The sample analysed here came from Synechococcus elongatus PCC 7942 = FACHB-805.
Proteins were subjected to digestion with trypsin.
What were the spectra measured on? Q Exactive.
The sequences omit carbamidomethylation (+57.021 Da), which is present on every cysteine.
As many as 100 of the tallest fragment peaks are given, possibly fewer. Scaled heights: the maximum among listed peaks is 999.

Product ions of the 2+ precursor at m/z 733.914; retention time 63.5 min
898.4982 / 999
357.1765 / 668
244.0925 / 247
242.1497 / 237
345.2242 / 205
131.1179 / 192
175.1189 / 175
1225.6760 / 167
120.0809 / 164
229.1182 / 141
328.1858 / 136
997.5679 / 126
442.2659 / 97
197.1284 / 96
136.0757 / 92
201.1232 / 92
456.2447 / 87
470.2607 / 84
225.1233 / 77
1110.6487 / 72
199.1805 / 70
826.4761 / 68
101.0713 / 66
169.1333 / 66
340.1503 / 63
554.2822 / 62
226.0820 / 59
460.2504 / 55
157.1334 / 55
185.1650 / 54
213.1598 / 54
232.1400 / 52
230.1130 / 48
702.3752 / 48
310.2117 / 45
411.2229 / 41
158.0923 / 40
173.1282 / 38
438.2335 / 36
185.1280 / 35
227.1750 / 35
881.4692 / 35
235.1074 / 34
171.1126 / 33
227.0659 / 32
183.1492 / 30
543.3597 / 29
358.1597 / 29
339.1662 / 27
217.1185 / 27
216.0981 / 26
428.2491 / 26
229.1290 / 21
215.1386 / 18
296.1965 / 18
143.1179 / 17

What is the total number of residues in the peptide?
13 residues.

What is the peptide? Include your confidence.
IQDLVPVLEDVAR - 99%

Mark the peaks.
101.0713 → imm(Q)
143.1179 → VA-CO internal
158.0923 → y1-NH3
169.1333 → VP-CO internal
171.1126 → VA internal
175.1189 → y1
185.1650 → LV-CO internal
197.1284 → VP internal
201.1232 → DL-CO internal
213.1598 → LV internal
216.0981 → QD-CO internal
225.1233 → b2-NH3
229.1182 → DL internal
229.1290 → y2-NH3
242.1497 → b2
244.0925 → QD internal
296.1965 → VPV internal
310.2117 → LVP internal
328.1858 → DLV internal
339.1662 → b3-H2O
340.1503 → b3-NH3
345.2242 → y3
357.1765 → b3
358.1597 → LED internal
442.2659 → a4
456.2447 → QDLV internal
460.2504 → y4
470.2607 → b4
554.2822 → PVLED internal
702.3752 → y6
881.4692 → y8-NH3
898.4982 → y8
997.5679 → y9
1110.6487 → y10
1225.6760 → y11

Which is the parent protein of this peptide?
Chaperonin GroEL 2 (groEL2, Q5N3T6, Synechococcus sp.), residues 229 to 241.

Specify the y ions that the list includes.
y1, y3, y4, y6, y8, y9, y10 and y11.

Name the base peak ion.
Peak m/z 898.4982 -> y8: the last 8 residues (PVLEDVAR), charge 1+.

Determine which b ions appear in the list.
b2, b3 and b4.